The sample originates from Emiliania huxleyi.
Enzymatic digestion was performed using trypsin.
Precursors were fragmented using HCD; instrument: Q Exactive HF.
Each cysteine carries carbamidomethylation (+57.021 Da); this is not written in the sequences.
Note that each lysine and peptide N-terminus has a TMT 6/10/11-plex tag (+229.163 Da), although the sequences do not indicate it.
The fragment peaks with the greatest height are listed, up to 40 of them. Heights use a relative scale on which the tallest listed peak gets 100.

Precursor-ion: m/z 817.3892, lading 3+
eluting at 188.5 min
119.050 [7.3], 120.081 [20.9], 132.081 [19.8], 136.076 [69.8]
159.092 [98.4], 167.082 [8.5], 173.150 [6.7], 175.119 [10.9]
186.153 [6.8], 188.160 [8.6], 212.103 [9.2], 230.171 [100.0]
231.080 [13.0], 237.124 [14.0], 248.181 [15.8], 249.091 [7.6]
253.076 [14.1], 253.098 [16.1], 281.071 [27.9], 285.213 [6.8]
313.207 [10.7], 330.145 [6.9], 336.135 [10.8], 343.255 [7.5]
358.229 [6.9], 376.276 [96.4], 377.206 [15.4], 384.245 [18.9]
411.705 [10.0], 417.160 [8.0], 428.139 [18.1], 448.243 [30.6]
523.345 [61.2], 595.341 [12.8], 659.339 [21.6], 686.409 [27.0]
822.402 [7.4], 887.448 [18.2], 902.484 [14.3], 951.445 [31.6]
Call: M(ox)APNYEWM(ox)TYSEYFK (firm)
Monoisotopic mass: 2449.1376 Da; Precursor mass error: +3.3 ppm; Bond coverage: 9 of 14; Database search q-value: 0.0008; Order taken from the database: P3-N4, W7-Y10, S11-E12
Peak identities: 120.081 -> Imm-F, 136.076 -> Imm-Y, 159.092 -> Imm-W, 212.103 -> PN internal, 230.171 -> tag ion, 231.080 -> M(ox)T-H2O internal, 249.091 -> M(ox)T internal, 376.276 -> y1, 377.206 -> b1, 384.245 -> b2-CH4SO, 448.243 -> b2, 523.345 -> y2, 595.341 -> b4-CH4SO, 659.339 -> b4, 686.409 -> y3, 822.402 -> b5, 887.448 -> b6-CH4SO, 902.484 -> y5, 951.445 -> b6